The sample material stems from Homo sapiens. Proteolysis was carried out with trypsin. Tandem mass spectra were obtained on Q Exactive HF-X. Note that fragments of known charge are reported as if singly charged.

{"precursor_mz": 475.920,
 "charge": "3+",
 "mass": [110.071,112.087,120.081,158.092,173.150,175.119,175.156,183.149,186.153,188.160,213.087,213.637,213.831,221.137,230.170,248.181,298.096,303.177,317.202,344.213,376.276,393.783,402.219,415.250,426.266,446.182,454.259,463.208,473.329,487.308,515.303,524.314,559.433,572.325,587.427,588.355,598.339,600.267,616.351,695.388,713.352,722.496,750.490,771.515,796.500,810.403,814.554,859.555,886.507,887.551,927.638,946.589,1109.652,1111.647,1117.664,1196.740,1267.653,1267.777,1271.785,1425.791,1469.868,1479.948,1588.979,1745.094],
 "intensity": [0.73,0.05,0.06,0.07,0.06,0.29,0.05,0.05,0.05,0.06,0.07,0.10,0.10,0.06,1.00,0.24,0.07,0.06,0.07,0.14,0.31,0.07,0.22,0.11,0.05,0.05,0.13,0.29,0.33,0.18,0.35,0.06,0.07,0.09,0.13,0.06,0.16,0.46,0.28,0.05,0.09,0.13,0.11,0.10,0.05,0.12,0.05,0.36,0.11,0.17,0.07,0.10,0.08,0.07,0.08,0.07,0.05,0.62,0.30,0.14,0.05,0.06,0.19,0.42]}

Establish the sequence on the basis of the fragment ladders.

The precursor at m/z 475.920, charge 3+, has a neutral mass of 1424.738 Da.

y series | from C-terminus | start H2O + H+ (19.018):
y1 175.119: +156.101 = R
y? 303.177: +128.058 = a gap that may be Q, or A + G (this step gives no order)
y? 463.208: +160.031 = C(+57.02)
y? 600.267: +137.059 = H
y? 713.352: +113.085 = L/I
y? 810.403: +97.051 = P
From the final y ion to the whole peptide (MH+): 615.34 = unidentified residues

For the b series, read from the N-terminus and start from a proton (1.007):
b2 402.219: +401.212 = a gap that may be D + G, after taking off the terminal +229.16 (this step gives no order)
b3 515.303: +113.084 = L/I
b4 616.351: +101.048 = T

Partial sequence: [gap 401.212]LTPLHC[Carbamidomethyl][gap 128.058]R. Leu and Ile weigh the same, so both are written L.

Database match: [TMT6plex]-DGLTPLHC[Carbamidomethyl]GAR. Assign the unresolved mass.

401.212: [TMT6plex]-DG, 401.211 by calculation
128.058: GA, 128.059 by calculation
Total: 1424.740 Da calculated, 1424.738 Da from the precursor.

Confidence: 0.99
Peak identities:
* 175.119 = y1
* 303.177 = y3
* 463.208 = y4
* 600.267 = y5
* 713.352 = y6
* 810.403 = y7
* 402.219 = b2
* 515.303 = b3
* 616.351 = b4
* 158.092 = y1-17
* 446.182 = y4-17
* 598.339 = b4-18
* 695.388 = b5-18
* 317.202 = a1
* 487.308 = a3
* 588.355 = a4
* 110.071 = immonium H
* 112.087 = immonium R-17
* 230.170 = tag ion